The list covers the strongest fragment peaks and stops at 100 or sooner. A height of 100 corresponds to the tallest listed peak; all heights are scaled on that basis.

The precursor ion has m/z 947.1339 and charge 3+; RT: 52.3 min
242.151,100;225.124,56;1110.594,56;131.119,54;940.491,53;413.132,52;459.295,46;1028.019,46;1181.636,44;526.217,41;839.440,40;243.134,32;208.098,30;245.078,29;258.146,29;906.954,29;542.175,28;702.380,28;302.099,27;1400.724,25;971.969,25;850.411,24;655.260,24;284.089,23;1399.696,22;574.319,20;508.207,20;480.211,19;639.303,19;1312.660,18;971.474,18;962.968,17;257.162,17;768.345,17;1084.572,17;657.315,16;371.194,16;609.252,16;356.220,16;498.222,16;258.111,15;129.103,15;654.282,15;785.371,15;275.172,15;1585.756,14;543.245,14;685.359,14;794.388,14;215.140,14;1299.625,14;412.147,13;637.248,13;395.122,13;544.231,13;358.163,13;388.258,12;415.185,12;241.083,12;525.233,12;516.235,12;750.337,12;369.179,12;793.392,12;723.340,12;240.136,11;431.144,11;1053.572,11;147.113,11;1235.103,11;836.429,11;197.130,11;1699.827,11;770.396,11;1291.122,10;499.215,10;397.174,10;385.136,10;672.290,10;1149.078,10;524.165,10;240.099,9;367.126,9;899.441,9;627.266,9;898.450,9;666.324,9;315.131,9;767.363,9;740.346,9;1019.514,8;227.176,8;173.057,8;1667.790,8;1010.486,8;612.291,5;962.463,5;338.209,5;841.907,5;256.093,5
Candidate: LQEGDEILELNGESMAGLTHQDALQK (firm)
Mods: none | Calculated mass: 2838.3706 Da | Error: +3.3 ppm | Bond coverage: 22 of 25 | From protein: Pro-interleukin-16 (IL16, Q14005) | Location: 261-286 | Taxon: Homo sapiens | Measured neutral mass: 2838.380 Da
Explained peaks:
ion	m/z
y1-H2O	129.103
y1	147.113
int(GD)	173.057
int(LT-H2O)	197.130
int(LT)	215.140
b2-NH3	225.124
int(IL)	227.176
int(QE-H2O)	240.099
b2	242.151
int(EI)	243.134
int(DE)	245.078
y2-H2O	257.162
int(QE)	258.111
y2-NH3	258.146
y2	275.172
int(EGD-H2O)	284.089
int(EGD)	302.099
int(QEG)	315.131
int(EIL-H2O)	338.209
int(EIL)	356.220
int(DEI)	358.163
b3	371.194
y3	388.258
int(GDEI)	415.185
int(EGDE)	431.144
y4	459.295
b5-H2O	525.233
b5-NH3	526.217
b5	543.245
y5	574.319
b6-H2O	654.282
b6-NH3	655.260
b6	672.290
y6-NH3	685.359
y6	702.380
b7-H2O	767.363
b7-NH3	768.345
b7	785.371
y15^2	793.392
y7	839.440
y16-NH3^2	841.907
y16^2	850.411
b8	898.450
y17^2	906.954
y8	940.491
y18-H2O^2	962.463
y18-NH3^2	962.968
y18^2	971.474
y18^2 13C	971.969
b9-NH3	1010.486
y19-NH3^2	1019.514
y19^2	1028.019
y9	1053.572
y20^2	1084.572
y10	1110.594
y21^2	1149.078
y11	1181.636
y23^2	1235.103
y24-NH3^2	1291.122
y24^2	1299.625
y12	1312.660
y13	1399.696
y15	1585.756
y16	1699.827

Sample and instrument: Sample source (organism): Homo sapiens. Proteins were cut into peptides with trypsin. The data were collected using HCD fragmentation.